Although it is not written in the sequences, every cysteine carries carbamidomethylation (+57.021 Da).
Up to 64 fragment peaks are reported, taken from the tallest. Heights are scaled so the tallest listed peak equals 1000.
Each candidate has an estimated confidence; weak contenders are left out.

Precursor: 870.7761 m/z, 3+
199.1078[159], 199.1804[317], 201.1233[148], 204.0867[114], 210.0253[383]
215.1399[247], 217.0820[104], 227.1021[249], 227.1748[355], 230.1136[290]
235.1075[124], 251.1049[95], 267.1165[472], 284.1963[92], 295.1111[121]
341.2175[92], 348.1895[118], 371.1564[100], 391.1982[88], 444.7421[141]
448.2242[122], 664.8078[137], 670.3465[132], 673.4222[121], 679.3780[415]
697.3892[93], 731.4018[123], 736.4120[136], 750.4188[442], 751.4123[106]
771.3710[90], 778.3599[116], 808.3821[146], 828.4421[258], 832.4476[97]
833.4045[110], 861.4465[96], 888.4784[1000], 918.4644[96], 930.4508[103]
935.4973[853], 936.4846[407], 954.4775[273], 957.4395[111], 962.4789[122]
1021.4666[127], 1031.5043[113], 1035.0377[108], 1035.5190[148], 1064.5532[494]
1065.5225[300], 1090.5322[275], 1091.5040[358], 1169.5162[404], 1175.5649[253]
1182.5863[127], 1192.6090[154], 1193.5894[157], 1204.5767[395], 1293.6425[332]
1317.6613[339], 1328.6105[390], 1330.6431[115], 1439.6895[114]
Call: DKAQNLYQ(deam)ELLTQEGQASFQGLK
How sure: strong
PTMs: deamidation on Q8
Monoisotopic mass: 2609.2973 Da
Explained intensity: 35%
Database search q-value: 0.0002
Species: Homo sapiens
Precursor neutral mass: 2609.306 Da
Assignments:
199.1078[159] "unassigned", 199.1804[317] "unassigned", 201.1233[148] "unassigned", 204.0867[114] "unassigned", 210.0253[383] "unassigned"
215.1399[247] "unassigned", 217.0820[104] "unassigned", 227.1021[249] "b2-NH3", 227.1748[355] "unassigned", 230.1136[290] "unassigned"
235.1075[124] "unassigned", 251.1049[95] "unassigned", 267.1165[472] "unassigned", 284.1963[92] "unassigned", 295.1111[121] "unassigned"
341.2175[92] "unassigned", 348.1895[118] "unassigned", 371.1564[100] "unassigned", 391.1982[88] "internal NLY", 444.7421[141] "unassigned"
448.2242[122] "unassigned", 664.8078[137] "unassigned", 670.3465[132] "b6", 673.4222[121] "unassigned", 679.3780[415] "y6"
697.3892[93] "unassigned", 731.4018[123] "unassigned", 736.4120[136] "unassigned", 750.4188[442] "y7", 751.4123[106] "y14-H2O++"
771.3710[90] "unassigned", 778.3599[116] "unassigned", 808.3821[146] "unassigned", 828.4421[258] "unassigned", 832.4476[97] "unassigned"
833.4045[110] "b7", 861.4465[96] "y8-NH3", 888.4784[1000] "unassigned", 918.4644[96] "y9-NH3", 930.4508[103] "unassigned"
935.4973[853] "y9", 936.4846[407] "unassigned", 954.4775[273] "unassigned", 957.4395[111] "unassigned", 962.4789[122] "y17-NH3++"
1021.4666[127] "unassigned", 1031.5043[113] "unassigned", 1035.0377[108] "unassigned", 1035.5190[148] "unassigned", 1064.5532[494] "y10"
1065.5225[300] "unassigned", 1090.5322[275] "unassigned", 1091.5040[358] "b9", 1169.5162[404] "unassigned", 1175.5649[253] "y11-NH3"
1182.5863[127] "unassigned", 1192.6090[154] "y11", 1193.5894[157] "unassigned", 1204.5767[395] "b10", 1293.6425[332] "y12"
1317.6613[339] "b11", 1328.6105[390] "unassigned", 1330.6431[115] "unassigned", 1439.6895[114] "unassigned"

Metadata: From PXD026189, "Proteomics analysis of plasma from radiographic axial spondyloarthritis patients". Sample: Homo sapiens. The sample: material: depleted plasma; time: baseline; treatment: none (pre-treatment); clinical group: axial spondyloarthritis, responder. The sample was digested using trypsin. What were the spectra measured on? Q Exactive HF.